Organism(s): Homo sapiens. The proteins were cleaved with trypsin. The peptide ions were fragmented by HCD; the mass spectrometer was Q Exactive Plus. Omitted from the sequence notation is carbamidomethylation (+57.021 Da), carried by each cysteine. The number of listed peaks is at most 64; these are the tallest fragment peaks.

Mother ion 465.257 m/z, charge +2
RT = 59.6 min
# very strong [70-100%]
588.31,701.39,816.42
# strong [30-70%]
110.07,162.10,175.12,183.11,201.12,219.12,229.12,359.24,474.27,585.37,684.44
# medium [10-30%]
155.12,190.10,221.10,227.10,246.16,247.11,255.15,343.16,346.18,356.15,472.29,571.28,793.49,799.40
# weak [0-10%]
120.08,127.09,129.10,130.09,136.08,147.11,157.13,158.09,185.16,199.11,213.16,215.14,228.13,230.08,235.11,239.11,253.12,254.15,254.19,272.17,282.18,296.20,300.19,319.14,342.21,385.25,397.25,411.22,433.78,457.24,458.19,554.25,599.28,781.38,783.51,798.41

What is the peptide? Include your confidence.
#1 LDLNDLAR (confidence 99%)

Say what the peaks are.
158.09 = y1-17 | 175.12 = y1 | 201.12 = a2 | 228.13 = internal LN | 229.12 = b2 | 230.08 = internal ND | 246.16 = y2 | 342.21 = y3-17 | 343.16 = internal DLN | 359.24 = y3 | 457.24 = y4-17 | 458.19 = internal DLND | 474.27 = y4 | 588.31 = y5 | 701.39 = y6 | 798.41 = y7-18 | 799.40 = y7-17 | 816.42 = y7
Likely co-fragmented peptide: M(+15.99)VVLSLPR, 2+, precursor 465.78. Ions: 247.11 = b2 | 272.17 = y2 | 346.18 = b3 | 385.25 = y3 | 472.29 = y4 | 585.37 = y5 | 684.44 = y6 | 783.51 = y7